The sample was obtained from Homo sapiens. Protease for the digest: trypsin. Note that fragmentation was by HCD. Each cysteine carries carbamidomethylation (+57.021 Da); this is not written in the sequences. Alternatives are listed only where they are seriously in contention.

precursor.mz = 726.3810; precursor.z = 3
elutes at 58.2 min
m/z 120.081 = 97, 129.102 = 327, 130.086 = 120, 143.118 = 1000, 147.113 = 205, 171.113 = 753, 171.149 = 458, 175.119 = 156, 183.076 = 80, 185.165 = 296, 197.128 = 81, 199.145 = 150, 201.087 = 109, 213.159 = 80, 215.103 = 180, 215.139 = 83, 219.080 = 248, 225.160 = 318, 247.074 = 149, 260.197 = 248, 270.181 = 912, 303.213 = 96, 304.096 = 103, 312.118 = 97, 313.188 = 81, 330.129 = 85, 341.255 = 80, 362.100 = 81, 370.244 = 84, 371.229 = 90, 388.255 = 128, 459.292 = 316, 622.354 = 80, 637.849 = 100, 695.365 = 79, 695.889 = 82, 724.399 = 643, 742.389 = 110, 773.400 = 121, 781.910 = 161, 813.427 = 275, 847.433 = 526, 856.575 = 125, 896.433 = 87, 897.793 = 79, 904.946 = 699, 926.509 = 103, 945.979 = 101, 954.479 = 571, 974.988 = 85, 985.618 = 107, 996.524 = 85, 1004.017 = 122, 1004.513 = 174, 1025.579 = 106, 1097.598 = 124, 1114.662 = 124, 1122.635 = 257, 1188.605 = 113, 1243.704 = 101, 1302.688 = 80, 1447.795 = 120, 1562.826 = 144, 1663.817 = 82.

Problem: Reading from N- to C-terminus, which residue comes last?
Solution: Lysine [K].

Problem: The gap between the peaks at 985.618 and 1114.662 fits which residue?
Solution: Taking the difference yields 129.044, in agreement with glutamate (E), residue mass 129.043.

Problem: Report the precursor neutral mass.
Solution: 2176.121 Da. Working: subtract the proton mass 1.00728 from the m/z, then multiply by 3.

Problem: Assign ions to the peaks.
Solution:
120.08: immonium F
129.10: y1-H2O
130.09: y1-NH3
143.12: a2
147.11: y1
171.11: b2
171.15: int(VV-CO)
185.17: int(LV-CO)
199.15: int(VV)
213.16: int(LV)
215.10: int(VD)
219.08: int(DM-CO)
247.07: int(DM)
260.20: y2
270.18: b3
304.10: int(MDG)
313.19: int(LAQ)
362.10: int(DMD)
370.24: y3-H2O
371.23: y3-NH3
388.26: y3
459.29: y4
622.35: y10(2+)
695.89: y11(2+)
724.40: y12(2+)
773.40: y13-NH3(2+)
781.91: y13(2+)
847.43: y14(2+)
856.58: y7
896.43: y15-NH3(2+)
904.95: y15(2+)
954.48: y16(2+)
985.62: y8
1004.02: y17(2+)
1004.51: y17(2+) iso1
1114.66: y9
1243.70: y10
1447.80: y12
1562.83: y13

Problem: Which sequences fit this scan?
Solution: GLVVDMDGFEEERKLAQLK
Reliability: very high

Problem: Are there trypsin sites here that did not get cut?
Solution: 2, located after R13 and K14.